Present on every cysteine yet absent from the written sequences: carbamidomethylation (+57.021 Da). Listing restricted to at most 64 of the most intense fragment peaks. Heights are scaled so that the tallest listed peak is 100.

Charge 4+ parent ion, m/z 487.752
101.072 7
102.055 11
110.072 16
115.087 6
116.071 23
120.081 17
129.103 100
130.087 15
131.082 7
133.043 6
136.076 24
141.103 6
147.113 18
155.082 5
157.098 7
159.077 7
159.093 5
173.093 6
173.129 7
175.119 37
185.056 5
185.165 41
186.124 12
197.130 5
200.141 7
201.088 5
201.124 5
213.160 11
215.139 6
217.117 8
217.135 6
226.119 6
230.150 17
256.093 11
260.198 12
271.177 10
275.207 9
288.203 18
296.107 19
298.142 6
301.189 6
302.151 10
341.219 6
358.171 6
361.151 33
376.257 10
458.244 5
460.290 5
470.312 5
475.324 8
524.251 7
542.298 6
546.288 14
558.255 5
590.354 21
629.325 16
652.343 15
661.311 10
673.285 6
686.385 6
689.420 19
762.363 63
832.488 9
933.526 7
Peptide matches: {"IGKGDAEDSAATE(+14.02)VDVTKK": "85%"}
Mods: methylation on E13 | Chemical formula: C81H138N22O33 | Bond coverage: 9 of 18 | Protein match: Large ribosomal subunit protein uL3 (rpl-3, P59671) | Protein positions: 286-304 | Species: Neurospora crassa | Residues the ladder does not order: I1-A6, E7-A11
Explained peaks:
101.072 7 unassigned
102.055 11 immonium E
110.072 16 unassigned
115.087 6 unassigned
116.071 23 unassigned
120.081 17 unassigned
129.103 100 y(1)-H2O
130.087 15 y(1)-NH3
131.082 7 unassigned
133.043 6 unassigned
136.076 24 unassigned
141.103 6 b(3)-H2O++
147.113 18 y(1)
155.082 5 unassigned
157.098 7 unassigned
159.077 7 unassigned
159.093 5 unassigned
173.093 6 unassigned
173.129 7 unassigned
175.119 37 unassigned
185.056 5 unassigned
185.165 41 unassigned
186.124 12 unassigned
197.130 5 unassigned
200.141 7 unassigned
201.088 5 unassigned
201.124 5 unassigned
213.160 11 unassigned
215.139 6 unassigned
217.117 8 unassigned
217.135 6 unassigned
226.119 6 unassigned
230.150 17 unassigned
256.093 11 unassigned
260.198 12 unassigned
271.177 10 unassigned
275.207 9 y(2)
288.203 18 unassigned
296.107 19 unassigned
298.142 6 unassigned
301.189 6 unassigned
302.151 10 unassigned
341.219 6 unassigned
358.171 6 unassigned
361.151 33 unassigned
376.257 10 y(3)
458.244 5 unassigned
460.290 5 unassigned
470.312 5 unassigned
475.324 8 y(4)
524.251 7 unassigned
542.298 6 b(6)
546.288 14 unassigned
558.255 5 unassigned
590.354 21 y(5)
629.325 16 unassigned
652.343 15 unassigned
661.311 10 unassigned
673.285 6 unassigned
686.385 6 unassigned
689.420 19 y(6)
762.363 63 unassigned
832.488 9 y(7)
933.526 7 y(8)

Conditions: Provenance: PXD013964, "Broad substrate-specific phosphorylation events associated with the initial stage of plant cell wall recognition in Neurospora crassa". The sample was sourced from Neurospora crassa. Experimental condition: strain: FGSC 2489; genotype: wild type; medium: Vogel's salts, pre-grown on 2% sucrose; treatment: D-galacturonic acid + L-rhamnose; dose: 1 mM each; time: 2 minute. Cleavage enzyme: trypsin. The peptides were measured on Q Exactive.